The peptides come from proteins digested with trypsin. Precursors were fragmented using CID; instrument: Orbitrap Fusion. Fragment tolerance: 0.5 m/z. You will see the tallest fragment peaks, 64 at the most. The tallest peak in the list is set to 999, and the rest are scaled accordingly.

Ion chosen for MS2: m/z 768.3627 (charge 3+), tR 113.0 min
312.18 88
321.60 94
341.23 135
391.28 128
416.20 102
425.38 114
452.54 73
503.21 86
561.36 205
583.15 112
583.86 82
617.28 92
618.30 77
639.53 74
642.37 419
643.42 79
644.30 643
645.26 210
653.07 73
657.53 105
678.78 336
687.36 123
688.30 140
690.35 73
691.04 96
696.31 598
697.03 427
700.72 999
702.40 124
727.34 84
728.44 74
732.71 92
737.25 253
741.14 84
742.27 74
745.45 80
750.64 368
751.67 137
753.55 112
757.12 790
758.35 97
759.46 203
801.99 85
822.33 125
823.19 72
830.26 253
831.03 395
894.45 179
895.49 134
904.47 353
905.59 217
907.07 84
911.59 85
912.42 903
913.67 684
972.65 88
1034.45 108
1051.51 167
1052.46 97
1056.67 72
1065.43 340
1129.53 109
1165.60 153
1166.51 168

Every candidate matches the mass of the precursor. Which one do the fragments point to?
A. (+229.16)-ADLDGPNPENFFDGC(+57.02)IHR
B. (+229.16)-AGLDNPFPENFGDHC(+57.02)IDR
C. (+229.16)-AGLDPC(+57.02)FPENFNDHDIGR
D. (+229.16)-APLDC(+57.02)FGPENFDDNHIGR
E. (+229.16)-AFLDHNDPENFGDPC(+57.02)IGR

Candidate A: (+229.16)-ADLDGPNPENFFDGC(+57.02)IHR. How many b and y ions does each candidate match? 18 for A, 4 for B, 2 for C, 3 for D and 5 for E.

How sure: 99%
Identified fragments:
* 312.18 = y2
* 425.38 = y3
* 642.37 = y5
* 757.12 = y6
* 904.47 = y7
* 452.54 = y7++
* 1051.51 = y8
* 1165.60 = y9
* 583.15 = y9++
* 696.31 = y11++
* 753.55 = y12++
* 801.99 = y13++
* 830.26 = y14++
* 416.20 = b2
* 644.30 = b4
* 912.42 = b7
* 700.72 = b11++
* 1065.43 = b17++
* 1034.45 = y8-NH3
* 894.45 = b7-H2O
* 643.42 = y5 isotope
* 645.26 = b4 isotope
* 905.59 = y7 isotope
* 1052.46 = y8 isotope